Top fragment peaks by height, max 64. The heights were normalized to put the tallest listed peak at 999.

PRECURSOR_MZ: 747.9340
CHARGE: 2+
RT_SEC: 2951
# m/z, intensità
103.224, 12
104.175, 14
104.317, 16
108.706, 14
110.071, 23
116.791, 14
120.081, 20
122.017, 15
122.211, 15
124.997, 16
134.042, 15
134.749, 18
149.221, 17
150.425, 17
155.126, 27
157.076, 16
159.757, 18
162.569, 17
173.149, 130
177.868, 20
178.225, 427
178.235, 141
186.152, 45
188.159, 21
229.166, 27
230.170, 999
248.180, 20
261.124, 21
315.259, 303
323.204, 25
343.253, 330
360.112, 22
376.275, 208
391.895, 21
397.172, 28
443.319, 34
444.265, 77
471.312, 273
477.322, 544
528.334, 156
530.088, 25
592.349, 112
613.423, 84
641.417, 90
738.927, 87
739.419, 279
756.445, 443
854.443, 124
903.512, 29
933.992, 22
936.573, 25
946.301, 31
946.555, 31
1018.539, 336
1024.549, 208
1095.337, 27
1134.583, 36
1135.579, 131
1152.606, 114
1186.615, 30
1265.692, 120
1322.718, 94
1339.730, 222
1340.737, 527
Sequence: (+229.16)-IQGLDFDTK(+229.16)
Match confidence: very high
Runners-up: none
Mods: a TMT 6/10/11-plex tag on the N-terminus and a TMT 6/10/11-plex tag on K9
Chemical formula: C62[13C]8H113N13[15N]2O20
Calculated monoisotopic mass: 1493.8495 Da
Protein's organism: Rattus norvegicus
Observed mass: 1493.853 Da
Order not fixed by the main ion series: none
Annotated peaks:
120.081 imm(F)
230.170 tag ion
315.259 a1
343.253 b1
376.275 y1
443.319 a2
471.312 b2
477.322 y2
528.334 b3
592.349 y3
613.423 a4
641.417 b4
738.927 precursor-H2O^2
739.419 y4
756.445 b5
854.443 y5
903.512 b6
1018.539 b7
1024.549 y7
1135.579 y8-NH3
1152.606 y8

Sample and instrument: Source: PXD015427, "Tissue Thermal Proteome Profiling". The sample originates from Rattus norvegicus. The sample was digested using trypsin. MS instrument: Q Exactive | fragmentation: HCD.